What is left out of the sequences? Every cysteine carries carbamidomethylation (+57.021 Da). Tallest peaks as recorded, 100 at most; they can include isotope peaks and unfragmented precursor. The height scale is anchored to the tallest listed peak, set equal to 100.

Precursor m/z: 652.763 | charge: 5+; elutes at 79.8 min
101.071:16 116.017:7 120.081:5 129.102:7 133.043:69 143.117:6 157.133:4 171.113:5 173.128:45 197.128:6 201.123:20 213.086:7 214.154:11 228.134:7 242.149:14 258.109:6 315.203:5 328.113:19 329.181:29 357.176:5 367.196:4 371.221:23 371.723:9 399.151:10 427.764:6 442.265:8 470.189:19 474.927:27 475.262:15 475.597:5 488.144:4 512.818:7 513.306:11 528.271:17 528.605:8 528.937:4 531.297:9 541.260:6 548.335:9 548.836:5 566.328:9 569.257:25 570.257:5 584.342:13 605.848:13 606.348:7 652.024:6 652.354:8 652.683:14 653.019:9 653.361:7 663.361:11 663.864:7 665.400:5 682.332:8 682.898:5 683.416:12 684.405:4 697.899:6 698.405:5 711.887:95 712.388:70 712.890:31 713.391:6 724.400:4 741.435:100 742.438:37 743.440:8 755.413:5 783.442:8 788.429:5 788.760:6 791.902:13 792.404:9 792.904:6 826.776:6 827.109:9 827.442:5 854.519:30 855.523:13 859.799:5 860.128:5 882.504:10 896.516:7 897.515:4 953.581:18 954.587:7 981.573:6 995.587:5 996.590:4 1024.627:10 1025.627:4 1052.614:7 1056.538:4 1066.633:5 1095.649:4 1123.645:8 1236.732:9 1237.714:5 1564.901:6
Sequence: TVQIAAVVDVIRELGICPDDAAVIPIKNNR (confidence 99%)
Bonds covered: 21 of 29; Protein: Prolactin-inducible protein (PIP, P12273); Location: 107-136; Neutral mass: 3258.779 Da; Order not fixed by the main ion series: T1-V2, I11-E13, L14-G15, P25-I26, K27-R30
Annotated peaks: 101.07 imm Q | 133.04 imm C(cam) | 143.12 internal AV-CO | 171.11 internal AV | 173.13 a2 | 201.12 b2 | 213.09 internal PD | 214.15 internal QI-CO | 228.13 internal VQ | 242.15 internal QI | 258.11 internal DAA | 328.11 internal PDD | 329.18 b3 | 357.18 internal DAAV | 371.22 y6++ | 371.72 y6++ iso1 | 399.15 internal PDDA | 427.76 y7++ | 442.27 b4 | 470.19 internal PDDAA | 474.93 y13+++ | 475.26 y13+++ iso1 | 475.60 y13+++ iso2 | 488.14 internal CPDD | 512.82 y9++ | 513.31 b5 | 528.27 y14+++ | 528.61 y14+++ iso1 | 528.94 y14+++ iso2 | 531.30 y4 | 548.34 y10++ | 548.84 y10++ iso1 | 566.33 b6-H2O | 569.26 internal PDDAAV | 570.26 internal PDDAAV iso1 | 584.34 b6 | 605.85 y11++ | 606.35 y11++ iso1 | 663.36 y12++ | 663.86 y12++ iso1 | 665.40 b7-H2O | 683.42 b7 | 697.90 b13++ | 698.41 b13++ iso1 | 711.89 y13++ | 712.39 y13++ iso1 | 712.89 y13++ iso2 | 713.39 y13++ iso3 | 724.40 y6-NH3 | 741.44 y6 | 742.44 y6 iso1 | 743.44 y6 iso2 | 755.41 y20+++ | 788.43 y21+++ | 788.76 y21+++ iso1 | 791.90 y14++ | 792.40 y14++ iso1 | 792.90 y14++ iso2 | 826.78 y22+++ | 827.11 y22+++ iso1 | 827.44 y22+++ iso2 | 854.52 y7 | 855.52 y7 iso1 | 859.80 y23+++ | 860.13 y23+++ iso1 | 953.58 y8 | 954.59 y8 iso1 | 1024.63 y9 | 1025.63 y9 iso1 | 1095.65 y10 | 1564.90 b15

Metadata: The biological source of the sample is Homo sapiens. Sample details: material: ejaculated spermatozoa. Cleavage enzyme: trypsin. The method of fragmentation was HCD.